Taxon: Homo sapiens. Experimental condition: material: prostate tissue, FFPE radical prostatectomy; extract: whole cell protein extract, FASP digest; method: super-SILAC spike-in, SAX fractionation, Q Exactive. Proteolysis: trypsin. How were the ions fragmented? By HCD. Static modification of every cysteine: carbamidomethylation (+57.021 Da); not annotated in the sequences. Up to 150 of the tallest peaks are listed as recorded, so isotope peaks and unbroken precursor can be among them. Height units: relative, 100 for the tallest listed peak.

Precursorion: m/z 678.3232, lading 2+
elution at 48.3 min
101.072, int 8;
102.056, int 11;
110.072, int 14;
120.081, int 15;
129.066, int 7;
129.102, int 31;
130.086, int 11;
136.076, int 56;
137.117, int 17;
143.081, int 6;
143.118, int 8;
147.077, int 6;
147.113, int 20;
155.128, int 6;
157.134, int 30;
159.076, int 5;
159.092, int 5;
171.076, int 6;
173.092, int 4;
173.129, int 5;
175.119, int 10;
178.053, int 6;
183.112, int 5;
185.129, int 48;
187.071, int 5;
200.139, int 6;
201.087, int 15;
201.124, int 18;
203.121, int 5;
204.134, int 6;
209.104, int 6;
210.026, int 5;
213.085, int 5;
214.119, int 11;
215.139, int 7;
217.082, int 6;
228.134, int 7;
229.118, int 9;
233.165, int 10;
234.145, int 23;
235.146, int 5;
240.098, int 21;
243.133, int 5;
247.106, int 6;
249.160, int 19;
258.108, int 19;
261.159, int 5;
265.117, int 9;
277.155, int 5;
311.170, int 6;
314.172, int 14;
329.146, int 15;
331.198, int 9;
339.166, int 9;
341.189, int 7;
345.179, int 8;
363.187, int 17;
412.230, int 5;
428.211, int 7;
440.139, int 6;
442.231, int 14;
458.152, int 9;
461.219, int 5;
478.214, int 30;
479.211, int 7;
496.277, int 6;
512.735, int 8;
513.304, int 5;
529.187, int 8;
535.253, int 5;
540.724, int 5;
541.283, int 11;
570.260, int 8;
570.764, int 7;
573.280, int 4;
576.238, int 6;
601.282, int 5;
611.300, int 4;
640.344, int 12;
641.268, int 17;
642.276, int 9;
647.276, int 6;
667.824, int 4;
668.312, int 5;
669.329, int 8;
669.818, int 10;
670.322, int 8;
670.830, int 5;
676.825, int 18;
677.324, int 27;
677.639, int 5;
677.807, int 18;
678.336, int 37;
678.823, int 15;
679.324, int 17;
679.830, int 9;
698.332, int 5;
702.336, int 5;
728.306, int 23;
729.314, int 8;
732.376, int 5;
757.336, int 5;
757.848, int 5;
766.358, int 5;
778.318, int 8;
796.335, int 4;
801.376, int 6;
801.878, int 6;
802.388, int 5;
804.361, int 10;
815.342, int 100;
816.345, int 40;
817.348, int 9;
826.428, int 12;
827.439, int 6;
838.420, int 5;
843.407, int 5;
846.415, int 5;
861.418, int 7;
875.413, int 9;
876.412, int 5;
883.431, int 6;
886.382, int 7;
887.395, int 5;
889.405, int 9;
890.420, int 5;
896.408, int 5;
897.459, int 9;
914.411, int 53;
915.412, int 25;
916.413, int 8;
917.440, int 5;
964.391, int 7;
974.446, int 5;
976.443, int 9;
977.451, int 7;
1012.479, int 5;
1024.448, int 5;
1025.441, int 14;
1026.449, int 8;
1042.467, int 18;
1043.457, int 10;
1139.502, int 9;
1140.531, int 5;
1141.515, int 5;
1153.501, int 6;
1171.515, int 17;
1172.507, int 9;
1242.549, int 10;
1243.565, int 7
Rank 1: LAEQVSSYN[Deamidated]ESK
Match confidence: confident, 99%
Modified residues: deamidation on N9
Calculated monoisotopic mass: 1354.6252 Da
Protein: GPALPP motifs-containing protein 1 (GPALPP1, Q8IXQ4)
Protein positions: 260-271
Species: Homo sapiens
Stretches of unproven order: S7-Y8
Interpreted peaks: y1 147.113, y2 234.145, y3 363.187, y4 478.214, y6 728.306, y7 815.342, y8 914.411, y9 1042.467, y10 1171.515, y11 1242.549, b2 185.129, b3 314.172, b4 442.231, y1-H2O 129.102, y1-NH3 130.086, y3-H2O 345.179, y8-H2O 896.408, y9-NH3 1025.441, y9-H2O 2+ 512.735, y10-H2O 1153.501, b6-NH3 611.300, b7-NH3 698.332, a2 157.134, AE-CO internal 173.092, QV-CO internal 200.139, AE internal 201.087, ES internal 217.082, QV internal 228.134, EQ-H2O internal 240.098, EQ internal 258.108, AEQ internal 329.146, AEQV internal 428.211, immonium Q 101.072, immonium E 102.056, immonium Y 136.076, y6 M+1 729.314, y7 M+1 816.345, y7 M+2 817.348, y8 M+1 915.412, y8 M+2 916.413, y9-NH3 M+1 1026.449